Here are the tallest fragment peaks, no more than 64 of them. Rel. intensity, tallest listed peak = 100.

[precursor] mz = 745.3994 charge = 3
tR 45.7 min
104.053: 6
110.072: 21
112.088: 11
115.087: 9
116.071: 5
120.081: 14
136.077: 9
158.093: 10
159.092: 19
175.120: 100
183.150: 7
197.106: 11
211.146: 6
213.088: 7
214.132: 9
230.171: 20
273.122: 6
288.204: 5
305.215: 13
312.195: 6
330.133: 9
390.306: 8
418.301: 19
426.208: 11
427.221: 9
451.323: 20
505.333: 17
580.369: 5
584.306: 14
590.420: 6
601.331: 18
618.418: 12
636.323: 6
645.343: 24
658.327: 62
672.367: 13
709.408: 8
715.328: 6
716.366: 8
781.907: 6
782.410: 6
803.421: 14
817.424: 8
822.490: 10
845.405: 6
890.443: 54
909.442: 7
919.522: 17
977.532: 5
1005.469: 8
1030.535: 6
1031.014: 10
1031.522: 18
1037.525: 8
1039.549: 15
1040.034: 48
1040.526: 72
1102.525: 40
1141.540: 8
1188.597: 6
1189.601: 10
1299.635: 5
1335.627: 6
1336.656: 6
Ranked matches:
1. [TMTpro]-LSLWDGRPDSMAPLTDR - 90%
Modified residues: a TMTpro tag on the N-terminus
Theoretical neutral mass: 2233.1486 Da
Mass error: +12.4 ppm
Matched intensity: 55%
From protein: Conserved oligomeric Golgi complex subunit 3 (Cog3, Q8CI04)
Precursor neutral mass: 2233.176 Da
Residues whose order the peaks leave open: W4-D5, G6-R7, S10-M11, P13-D16
Peak annotations:
y1	175.12
y12^2+	658.33
y8	890.44
y10	1102.53
imm. W	159.09
b1	418.30
y5	601.33
b2	505.33
b5	919.52
y5-17	584.31
intact tag	305.22
y6	672.37
b3	618.42
internal-DGRP	426.21
imm. R-17	112.09
y1-17	158.09
internal-PLTD	427.22
internal-GR	214.13
a1	390.31
b12^2+	817.42
y9	1005.47
internal-PL-28	183.15
internal-PD	213.09
b16^2+	1030.54
b11^2+ M+1	782.41
a3	590.42
internal-PL	211.15
imm. M	104.05
y2-17	273.12
b11^2+	781.91
internal-PLT	312.20

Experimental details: Species of origin: Mus musculus. The sample: material: medial prefrontal cortex. Digestion: trypsin. Acquisition instrument: Orbitrap Fusion Lumos.